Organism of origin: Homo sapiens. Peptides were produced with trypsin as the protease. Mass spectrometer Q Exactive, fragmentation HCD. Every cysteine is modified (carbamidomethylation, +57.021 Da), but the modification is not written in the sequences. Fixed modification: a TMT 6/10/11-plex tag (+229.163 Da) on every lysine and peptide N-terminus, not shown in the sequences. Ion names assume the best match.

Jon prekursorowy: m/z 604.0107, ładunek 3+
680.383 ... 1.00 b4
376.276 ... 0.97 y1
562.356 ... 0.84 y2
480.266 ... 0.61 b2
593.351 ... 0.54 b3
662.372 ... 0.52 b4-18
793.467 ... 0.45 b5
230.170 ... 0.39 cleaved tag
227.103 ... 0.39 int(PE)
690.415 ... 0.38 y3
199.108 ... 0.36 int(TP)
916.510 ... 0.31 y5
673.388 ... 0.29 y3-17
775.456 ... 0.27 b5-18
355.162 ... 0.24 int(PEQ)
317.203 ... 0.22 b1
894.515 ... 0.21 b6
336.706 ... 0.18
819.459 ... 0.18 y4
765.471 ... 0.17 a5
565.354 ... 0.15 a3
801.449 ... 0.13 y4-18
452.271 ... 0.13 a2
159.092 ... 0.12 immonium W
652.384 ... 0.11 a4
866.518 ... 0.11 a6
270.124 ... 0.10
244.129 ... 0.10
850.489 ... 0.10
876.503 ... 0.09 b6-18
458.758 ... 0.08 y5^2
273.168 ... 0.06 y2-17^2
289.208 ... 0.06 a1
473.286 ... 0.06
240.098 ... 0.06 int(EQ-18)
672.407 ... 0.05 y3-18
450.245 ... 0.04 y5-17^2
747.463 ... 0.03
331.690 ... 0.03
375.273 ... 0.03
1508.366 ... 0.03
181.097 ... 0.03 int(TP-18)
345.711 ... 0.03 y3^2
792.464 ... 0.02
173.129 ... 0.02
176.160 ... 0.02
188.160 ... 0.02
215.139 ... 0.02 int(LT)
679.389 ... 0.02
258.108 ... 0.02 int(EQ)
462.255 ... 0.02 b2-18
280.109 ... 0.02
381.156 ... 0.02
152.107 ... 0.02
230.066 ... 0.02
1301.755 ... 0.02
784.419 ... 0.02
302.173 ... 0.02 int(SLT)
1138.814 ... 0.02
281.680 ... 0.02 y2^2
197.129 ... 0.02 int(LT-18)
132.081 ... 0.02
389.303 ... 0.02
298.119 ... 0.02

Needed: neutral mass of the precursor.
That works out to 1809.010 Da: (m/z − 1.00728) × 3.

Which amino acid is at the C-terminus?
Residue: lysine (K).

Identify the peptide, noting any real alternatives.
{"SYLSLTPEQWK": "99%"}

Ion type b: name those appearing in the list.
b1, b2, b3, b4, b5 and b6.

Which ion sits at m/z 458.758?
Ion y5^2 is the peak at m/z 458.758: the last 5 residues (PEQWK), charge 2+.